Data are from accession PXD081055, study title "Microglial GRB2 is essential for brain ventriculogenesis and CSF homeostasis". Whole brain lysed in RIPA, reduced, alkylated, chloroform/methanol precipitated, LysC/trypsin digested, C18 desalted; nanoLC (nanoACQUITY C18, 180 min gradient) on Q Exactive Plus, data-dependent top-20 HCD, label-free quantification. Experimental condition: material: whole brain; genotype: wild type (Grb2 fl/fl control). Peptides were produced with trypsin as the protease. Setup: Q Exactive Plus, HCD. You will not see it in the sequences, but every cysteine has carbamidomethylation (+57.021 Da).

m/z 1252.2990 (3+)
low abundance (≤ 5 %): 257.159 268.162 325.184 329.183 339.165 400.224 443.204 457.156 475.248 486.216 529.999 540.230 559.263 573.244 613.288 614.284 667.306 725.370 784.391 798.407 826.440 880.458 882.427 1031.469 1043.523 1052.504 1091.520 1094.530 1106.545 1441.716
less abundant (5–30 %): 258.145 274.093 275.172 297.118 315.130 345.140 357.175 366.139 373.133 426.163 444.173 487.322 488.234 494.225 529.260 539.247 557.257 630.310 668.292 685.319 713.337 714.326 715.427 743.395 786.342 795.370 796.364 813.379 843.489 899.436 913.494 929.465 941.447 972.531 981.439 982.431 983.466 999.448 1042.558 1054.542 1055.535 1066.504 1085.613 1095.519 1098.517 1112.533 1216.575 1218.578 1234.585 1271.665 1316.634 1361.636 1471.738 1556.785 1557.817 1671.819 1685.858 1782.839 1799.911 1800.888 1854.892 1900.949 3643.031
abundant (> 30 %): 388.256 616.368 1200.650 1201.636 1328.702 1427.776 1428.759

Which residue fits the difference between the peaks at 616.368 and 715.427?
The match is valine (V): gap 99.059, residue mass 99.068.

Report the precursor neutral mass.
3753.875 Da. Working: subtract the proton mass 1.00728 from the m/z, then multiply by 3.

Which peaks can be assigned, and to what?
- y2-H2O, 257.159
- y2-NH3, 258.145
- y2, 275.172
- b3-H2O, 297.118
- b3, 315.130
- internal KEA, 329.183
- internal NEL-H2O, 339.165
- internal TNE, 345.140
- internal NEL, 357.175
- internal NEE, 373.133
- y3, 388.256
- b4-H2O, 426.163
- internal QQW, 443.204
- b4, 444.173
- internal DLEQ, 486.216
- y4, 487.322
- internal TEKE, 488.234
- a5, 529.260
- b5-H2O, 539.247
- b5-NH3, 540.230
- b5, 557.257
- y5, 616.368
- b6-H2O, 667.306
- b6-NH3, 668.292
- b6, 685.319
- y6, 715.427
- b7-H2O, 795.370
- b7, 813.379
- y7, 843.489
- y8, 972.531
- b8-H2O, 981.439
- b8-NH3, 982.431
- b8, 999.448
- y9, 1085.613
- b19-NH3++, 1091.520
- b9-H2O, 1094.530
- b9-NH3, 1095.519
- b9, 1112.533
- y10, 1200.650
- y11, 1271.665
- y12, 1328.702
- y13, 1427.776
- y26++, 1471.738
- y15, 1685.858
- y16, 1799.911
- b16, 1854.892
- y17, 1900.949

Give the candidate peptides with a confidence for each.
EANELQQWITEKEAALTNEEVGADLEQVEVLQK, confident, 99%

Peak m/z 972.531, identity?
The ion y8 accounts for m/z 972.531: the last 8 residues (EQVEVLQK), charge 1+.

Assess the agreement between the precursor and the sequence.
m/z calculated: 1252.2934. Resulting error: +4.4 ppm.